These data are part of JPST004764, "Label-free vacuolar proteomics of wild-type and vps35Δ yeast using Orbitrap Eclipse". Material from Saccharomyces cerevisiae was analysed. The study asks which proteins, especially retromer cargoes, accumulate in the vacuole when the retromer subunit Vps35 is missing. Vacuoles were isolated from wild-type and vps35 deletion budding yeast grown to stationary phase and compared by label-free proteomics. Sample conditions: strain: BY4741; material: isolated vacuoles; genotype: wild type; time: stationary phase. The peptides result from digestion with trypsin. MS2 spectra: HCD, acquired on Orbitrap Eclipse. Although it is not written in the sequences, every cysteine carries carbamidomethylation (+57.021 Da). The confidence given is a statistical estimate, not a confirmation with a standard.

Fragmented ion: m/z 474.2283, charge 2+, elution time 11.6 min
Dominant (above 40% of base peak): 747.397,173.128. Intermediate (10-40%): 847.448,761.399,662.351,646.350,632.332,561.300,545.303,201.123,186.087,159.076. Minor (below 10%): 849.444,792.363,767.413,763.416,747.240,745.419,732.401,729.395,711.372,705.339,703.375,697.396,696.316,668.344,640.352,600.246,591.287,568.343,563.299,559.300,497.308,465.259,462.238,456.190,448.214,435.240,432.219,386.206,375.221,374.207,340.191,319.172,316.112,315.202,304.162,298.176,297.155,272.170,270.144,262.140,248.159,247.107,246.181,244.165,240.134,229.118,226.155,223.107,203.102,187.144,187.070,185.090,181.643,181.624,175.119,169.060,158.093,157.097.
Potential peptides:
* DAEAVM(+15.99)APK (confidence 0.99)
Formula: C39H66N10O15S
Calculated mass: 946.4430 Da
Precursor mass error: -1.0 ppm
Matched intensity: 21%
Cleavages seen: 6 of 8
Source protein: Protein MRH1 (MRH1, Q12117)
Organism: Saccharomyces cerevisiae
Specificity: one end was not made by the enzyme
Order not shown by the fragments: D1-A2, P8-K9
Fragment annotation: 159.076 (a2); 169.060 (b2-H2O); 187.070 (b2); 223.107 (y4-NH3++); 226.155 (y2-H2O); 244.165 (y2); 298.176 (y3-NH3); 315.202 (y3); 316.112 (b3); 462.238 (y4); 497.308 (y5-CH4SO); 561.300 (y5); 568.343 (y6-CH4SO); 632.332 (y6); 761.399 (y7)